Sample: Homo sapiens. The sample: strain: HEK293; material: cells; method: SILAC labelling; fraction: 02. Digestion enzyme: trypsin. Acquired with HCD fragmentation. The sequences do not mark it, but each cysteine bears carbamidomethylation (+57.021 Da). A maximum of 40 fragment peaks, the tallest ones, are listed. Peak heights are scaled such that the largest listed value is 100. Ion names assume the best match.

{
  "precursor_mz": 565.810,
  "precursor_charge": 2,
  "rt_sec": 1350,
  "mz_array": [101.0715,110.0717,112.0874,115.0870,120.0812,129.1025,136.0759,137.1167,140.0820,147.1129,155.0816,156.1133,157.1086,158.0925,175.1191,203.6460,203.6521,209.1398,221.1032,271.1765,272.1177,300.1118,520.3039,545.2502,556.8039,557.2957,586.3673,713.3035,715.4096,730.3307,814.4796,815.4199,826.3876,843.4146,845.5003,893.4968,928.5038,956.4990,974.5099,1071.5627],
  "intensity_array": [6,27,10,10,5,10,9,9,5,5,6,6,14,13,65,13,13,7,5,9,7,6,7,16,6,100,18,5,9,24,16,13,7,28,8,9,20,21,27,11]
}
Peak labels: {"101.0715": "immonium Q", "112.0874": "immonium R-17", "157.1086": "y(1)-18", "158.0925": "y(1)-17", "175.1191": "y(1)", "271.1765": "y(2)-17", "300.1118": "b(2)-17", "545.2502": "b(4)", "556.8039": "precursor-18^2", "557.2957": "precursor-17^2", "586.3673": "y(5)", "713.3035": "b(6)-17", "715.4096": "y(6)", "730.3307": "b(6)", "814.4796": "y(7)", "815.4199": "a(7)", "826.3876": "b(7)-17", "843.4146": "b(7)", "928.5038": "a(8)", "956.4990": "b(8)", "974.5099": "y(8)"}
Match: RCVEGQLLR (99%)
Elemental formula: C46H83N17O14S
Source protein: Pseudouridylate synthase 7 homolog (PUS7, Q96PZ0)
Species: Homo sapiens
Measured neutral mass: 1129.605 Da